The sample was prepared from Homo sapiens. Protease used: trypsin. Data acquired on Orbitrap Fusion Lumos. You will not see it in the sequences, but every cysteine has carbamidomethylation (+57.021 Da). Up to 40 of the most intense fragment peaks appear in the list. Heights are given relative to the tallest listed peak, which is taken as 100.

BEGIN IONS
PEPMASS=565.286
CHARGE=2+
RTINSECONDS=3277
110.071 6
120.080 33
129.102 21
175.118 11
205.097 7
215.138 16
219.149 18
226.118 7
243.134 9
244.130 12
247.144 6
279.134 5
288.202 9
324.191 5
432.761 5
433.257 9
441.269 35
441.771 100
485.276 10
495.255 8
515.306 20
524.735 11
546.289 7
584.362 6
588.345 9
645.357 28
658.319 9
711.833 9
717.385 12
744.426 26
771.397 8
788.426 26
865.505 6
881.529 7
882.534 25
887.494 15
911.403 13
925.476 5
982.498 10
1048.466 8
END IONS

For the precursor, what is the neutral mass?
Applying (m/z − 1.00728) × 2 yields 1128.557 Da.

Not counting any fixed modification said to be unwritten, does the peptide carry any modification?
Negative.

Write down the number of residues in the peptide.
A total of 10 residues.

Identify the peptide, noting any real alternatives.
FGGPLYYANK, probability 99%

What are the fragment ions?
120.080 (imm. F) | 129.102 (y1-H2O) | 205.097 (b2) | 244.130 (y2-NH3) | 495.255 (y4) | 658.319 (y5) | 771.397 (y6) | 925.476 (y8) | 982.498 (y9)
Another precursor seems to contribute: ELVAENLSVR/2 at m/z 565.31, with 175.118 (y1) | 243.134 (b2) | 588.345 (y5) | 717.385 (y6) | 788.426 (y7) | 887.494 (y8)